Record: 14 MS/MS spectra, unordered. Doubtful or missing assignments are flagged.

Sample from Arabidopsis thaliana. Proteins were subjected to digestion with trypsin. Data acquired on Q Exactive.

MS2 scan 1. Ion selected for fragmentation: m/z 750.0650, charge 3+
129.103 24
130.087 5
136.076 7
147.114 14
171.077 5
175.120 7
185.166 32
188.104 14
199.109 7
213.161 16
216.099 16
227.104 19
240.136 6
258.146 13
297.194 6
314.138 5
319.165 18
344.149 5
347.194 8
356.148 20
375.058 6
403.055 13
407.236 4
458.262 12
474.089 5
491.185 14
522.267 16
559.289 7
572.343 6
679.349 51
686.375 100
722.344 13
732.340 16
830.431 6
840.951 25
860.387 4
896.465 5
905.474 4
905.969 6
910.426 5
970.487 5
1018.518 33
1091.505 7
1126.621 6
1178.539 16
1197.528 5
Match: unidentified
Neutral mass: 2247.173 Da

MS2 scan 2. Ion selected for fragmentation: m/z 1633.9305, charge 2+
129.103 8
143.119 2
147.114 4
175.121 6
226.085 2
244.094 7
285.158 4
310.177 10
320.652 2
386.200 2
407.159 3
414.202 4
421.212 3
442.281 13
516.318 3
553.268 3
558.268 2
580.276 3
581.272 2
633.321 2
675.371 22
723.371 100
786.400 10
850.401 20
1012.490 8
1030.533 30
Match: unassigned
Neutral mass: 3265.846 Da

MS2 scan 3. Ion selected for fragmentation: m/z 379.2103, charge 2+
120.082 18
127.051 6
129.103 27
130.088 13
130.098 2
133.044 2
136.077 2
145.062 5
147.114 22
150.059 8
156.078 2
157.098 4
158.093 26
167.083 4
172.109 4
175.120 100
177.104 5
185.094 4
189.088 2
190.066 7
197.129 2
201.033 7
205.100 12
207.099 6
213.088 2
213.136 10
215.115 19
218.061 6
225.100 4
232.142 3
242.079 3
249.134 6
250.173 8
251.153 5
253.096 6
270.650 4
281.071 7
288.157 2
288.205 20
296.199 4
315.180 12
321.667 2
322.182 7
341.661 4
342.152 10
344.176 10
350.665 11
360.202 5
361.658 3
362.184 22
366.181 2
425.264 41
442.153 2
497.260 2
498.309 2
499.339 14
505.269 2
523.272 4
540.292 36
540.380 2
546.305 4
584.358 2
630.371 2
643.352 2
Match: not identified
Neutral mass: 756.406 Da

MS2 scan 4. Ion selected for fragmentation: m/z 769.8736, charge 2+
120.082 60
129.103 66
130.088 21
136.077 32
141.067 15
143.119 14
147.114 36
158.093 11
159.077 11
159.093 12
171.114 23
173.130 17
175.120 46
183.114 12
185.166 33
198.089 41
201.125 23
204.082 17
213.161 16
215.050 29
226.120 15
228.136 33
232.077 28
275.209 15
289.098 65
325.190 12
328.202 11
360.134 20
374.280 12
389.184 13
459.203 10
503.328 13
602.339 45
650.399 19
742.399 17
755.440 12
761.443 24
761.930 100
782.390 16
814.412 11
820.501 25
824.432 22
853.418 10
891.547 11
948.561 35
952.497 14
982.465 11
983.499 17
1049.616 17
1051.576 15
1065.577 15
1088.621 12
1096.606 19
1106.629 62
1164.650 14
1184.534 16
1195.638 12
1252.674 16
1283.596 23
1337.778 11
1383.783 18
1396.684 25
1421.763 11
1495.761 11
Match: no peptide assigned
Neutral mass: 1537.733 Da

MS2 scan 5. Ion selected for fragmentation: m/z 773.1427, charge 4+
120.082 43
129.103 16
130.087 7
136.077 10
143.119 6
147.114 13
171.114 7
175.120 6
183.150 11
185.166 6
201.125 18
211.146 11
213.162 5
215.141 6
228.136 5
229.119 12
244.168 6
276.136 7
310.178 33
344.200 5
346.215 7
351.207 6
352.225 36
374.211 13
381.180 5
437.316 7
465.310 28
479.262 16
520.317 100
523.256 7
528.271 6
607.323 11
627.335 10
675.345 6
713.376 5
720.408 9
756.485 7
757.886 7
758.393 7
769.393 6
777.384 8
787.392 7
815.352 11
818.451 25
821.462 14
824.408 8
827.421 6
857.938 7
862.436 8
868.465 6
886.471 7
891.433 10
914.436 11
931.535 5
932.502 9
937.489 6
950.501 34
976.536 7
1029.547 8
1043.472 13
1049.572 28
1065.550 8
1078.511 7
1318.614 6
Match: LNLPTHHSEAITEAAEALLSESSDIDAVR
Reliability: 70%
Not ruled out: none in contention
Neutral mass: 3088.542 Da
What each peak is:
mz,ion
607.32,b11 2+
862.44,y8
1078.51,y10
758.39,b14 2+ isotope
757.89,b14 2+
857.94,b16 2+
175.12,y1
713.38,b13-H2O 2+
228.14,b2

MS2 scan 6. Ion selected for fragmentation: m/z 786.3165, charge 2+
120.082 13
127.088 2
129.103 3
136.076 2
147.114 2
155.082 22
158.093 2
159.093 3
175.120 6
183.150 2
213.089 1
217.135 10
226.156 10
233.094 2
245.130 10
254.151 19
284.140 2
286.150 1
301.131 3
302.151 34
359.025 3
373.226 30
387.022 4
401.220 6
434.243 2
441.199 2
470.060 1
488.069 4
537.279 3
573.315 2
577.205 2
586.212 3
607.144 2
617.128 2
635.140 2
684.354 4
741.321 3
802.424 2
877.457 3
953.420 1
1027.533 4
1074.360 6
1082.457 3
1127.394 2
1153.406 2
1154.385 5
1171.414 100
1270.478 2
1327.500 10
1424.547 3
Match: unassigned
Neutral mass: 1570.618 Da

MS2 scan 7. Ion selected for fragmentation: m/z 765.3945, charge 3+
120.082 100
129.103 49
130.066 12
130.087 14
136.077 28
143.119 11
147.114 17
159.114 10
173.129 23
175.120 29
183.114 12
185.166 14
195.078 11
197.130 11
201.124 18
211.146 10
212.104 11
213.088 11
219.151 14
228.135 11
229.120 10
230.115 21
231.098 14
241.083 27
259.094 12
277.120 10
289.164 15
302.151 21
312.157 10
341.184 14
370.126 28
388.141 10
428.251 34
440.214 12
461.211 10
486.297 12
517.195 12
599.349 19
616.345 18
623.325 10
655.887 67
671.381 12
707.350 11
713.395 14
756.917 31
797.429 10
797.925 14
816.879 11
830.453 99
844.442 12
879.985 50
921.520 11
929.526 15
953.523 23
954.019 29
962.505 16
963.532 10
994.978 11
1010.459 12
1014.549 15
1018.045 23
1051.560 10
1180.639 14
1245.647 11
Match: unassigned
Neutral mass: 2293.162 Da

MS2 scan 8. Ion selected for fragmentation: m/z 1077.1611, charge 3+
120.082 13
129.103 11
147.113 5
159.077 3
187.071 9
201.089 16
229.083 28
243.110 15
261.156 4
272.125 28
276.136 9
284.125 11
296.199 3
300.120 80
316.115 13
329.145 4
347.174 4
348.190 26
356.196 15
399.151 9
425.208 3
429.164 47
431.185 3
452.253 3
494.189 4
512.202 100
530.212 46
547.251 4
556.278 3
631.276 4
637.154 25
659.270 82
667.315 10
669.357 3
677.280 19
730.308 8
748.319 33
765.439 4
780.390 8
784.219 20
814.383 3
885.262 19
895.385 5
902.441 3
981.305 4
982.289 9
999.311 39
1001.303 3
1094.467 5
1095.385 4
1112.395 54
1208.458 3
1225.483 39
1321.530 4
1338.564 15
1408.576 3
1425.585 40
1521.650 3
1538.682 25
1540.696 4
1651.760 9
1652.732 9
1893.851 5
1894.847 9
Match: unidentified
Neutral mass: 3228.461 Da

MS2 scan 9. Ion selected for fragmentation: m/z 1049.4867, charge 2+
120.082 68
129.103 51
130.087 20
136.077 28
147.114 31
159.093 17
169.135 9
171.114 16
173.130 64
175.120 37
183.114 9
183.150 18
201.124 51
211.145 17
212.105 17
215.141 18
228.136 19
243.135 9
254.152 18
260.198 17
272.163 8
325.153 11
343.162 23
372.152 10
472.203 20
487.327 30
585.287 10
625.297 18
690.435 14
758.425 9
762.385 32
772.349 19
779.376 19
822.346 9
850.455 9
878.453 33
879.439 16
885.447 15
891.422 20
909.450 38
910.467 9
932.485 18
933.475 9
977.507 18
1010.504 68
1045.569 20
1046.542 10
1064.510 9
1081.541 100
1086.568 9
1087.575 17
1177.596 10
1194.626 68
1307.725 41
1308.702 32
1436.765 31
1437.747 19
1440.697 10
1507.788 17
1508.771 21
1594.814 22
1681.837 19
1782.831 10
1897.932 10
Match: no confident match
Neutral mass: 2096.959 Da

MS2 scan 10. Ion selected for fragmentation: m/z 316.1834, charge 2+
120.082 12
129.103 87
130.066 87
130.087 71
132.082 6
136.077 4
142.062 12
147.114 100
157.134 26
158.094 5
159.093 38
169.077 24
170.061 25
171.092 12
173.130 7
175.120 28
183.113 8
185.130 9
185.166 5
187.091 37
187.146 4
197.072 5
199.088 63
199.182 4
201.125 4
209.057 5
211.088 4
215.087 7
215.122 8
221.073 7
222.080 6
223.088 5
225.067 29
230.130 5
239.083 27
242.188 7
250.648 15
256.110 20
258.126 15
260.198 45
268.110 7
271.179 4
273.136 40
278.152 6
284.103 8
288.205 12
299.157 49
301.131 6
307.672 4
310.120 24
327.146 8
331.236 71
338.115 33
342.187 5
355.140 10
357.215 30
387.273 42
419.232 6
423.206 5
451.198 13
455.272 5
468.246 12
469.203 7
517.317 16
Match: no peptide assigned
Neutral mass: 630.352 Da

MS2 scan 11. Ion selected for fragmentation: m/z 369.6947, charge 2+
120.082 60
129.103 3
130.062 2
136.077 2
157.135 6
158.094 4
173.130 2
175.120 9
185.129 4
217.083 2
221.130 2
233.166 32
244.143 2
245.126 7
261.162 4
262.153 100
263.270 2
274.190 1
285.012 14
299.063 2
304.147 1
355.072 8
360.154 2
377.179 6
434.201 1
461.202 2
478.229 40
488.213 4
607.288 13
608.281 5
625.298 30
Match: not identified
Neutral mass: 737.375 Da

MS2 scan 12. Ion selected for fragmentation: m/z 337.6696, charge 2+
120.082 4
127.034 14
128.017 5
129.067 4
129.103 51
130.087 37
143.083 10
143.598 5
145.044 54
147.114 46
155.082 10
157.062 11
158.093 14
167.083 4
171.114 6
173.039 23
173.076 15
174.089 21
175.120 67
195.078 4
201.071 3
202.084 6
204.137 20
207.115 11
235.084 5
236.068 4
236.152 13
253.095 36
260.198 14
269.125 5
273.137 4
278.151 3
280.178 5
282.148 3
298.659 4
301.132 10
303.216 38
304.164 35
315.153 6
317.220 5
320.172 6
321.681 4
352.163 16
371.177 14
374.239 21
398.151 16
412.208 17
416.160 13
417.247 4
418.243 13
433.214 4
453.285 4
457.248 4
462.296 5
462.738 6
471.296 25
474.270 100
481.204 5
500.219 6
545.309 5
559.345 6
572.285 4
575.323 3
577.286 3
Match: unknown
Neutral mass: 673.325 Da

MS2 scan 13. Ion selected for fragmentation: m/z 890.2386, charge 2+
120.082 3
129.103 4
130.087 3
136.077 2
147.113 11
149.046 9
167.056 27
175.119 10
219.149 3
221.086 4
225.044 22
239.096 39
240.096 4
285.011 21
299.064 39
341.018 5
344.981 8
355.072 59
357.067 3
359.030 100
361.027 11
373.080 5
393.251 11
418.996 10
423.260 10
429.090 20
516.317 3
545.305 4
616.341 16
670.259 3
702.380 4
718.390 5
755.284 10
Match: no reliable match
Neutral mass: 1778.463 Da

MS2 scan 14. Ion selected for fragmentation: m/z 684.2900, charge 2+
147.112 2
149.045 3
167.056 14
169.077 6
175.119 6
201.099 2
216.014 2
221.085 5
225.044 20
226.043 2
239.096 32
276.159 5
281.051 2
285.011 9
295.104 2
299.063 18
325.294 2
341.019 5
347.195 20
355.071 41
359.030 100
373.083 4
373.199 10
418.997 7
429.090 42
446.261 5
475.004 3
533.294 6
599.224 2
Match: unassigned
Neutral mass: 1366.565 Da